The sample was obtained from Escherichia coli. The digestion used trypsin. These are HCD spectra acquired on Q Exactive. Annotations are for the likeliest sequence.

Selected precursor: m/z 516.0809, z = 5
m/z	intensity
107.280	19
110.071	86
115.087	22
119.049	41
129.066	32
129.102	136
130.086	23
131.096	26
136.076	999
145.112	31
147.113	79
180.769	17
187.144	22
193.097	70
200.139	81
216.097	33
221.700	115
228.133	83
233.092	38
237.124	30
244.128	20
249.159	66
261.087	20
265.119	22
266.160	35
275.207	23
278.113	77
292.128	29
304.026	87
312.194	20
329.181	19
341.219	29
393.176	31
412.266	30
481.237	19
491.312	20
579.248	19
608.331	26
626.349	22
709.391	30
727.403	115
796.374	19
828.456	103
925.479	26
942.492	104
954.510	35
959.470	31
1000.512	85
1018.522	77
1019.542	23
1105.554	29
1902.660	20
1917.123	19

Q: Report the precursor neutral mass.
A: Evaluating 5 × (m/z − 1.00728) gives 2575.368 Da.

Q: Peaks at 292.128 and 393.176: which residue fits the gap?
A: Peak-to-peak difference 101.048; matches threonine (T), residue mass 101.048.

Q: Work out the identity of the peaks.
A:
147.113  y1 +K
275.207  y2 +K
412.266  y3 +H
727.403  y6 +SDL
828.456  y7 +T
942.492  y8 +N
1105.554  y9 +Y
129.066  b2 +AG
292.128  b3 +Y
393.176  b4 +T
579.248  b6 +AD
1018.522  b10
925.479  b17²⁺
129.102  y1-H2O
130.086  y1-NH3
709.391  y6-H2O
1000.512  b10-H2O
200.139  internal IN-CO
216.097  internal NT
228.133  internal IN
237.124  internal YT-CO
244.128  internal DK
265.119  internal YT
266.160  internal HK
278.113  internal YN
312.194  internal PLT
329.181  internal TIN
341.219  internal INL
110.071  immonium H
136.076  immonium Y

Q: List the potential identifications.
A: AGYTADKPLTINLLYNTSDLHKK
Estimated confidence: 99%
Other contenders: none

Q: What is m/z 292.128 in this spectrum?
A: The peak at m/z 292.128 is the ion b3, which here means the first 3 residues (AGY), charge 1+.

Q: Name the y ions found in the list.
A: y1, y2, y3, y6, y7, y8 and y9.

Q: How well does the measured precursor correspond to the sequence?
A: We calculate m/z 516.0802, so the error is +1.4 ppm.

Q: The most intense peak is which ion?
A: The peak at m/z 136.076 is immonium Y: the immonium ion of tyrosine.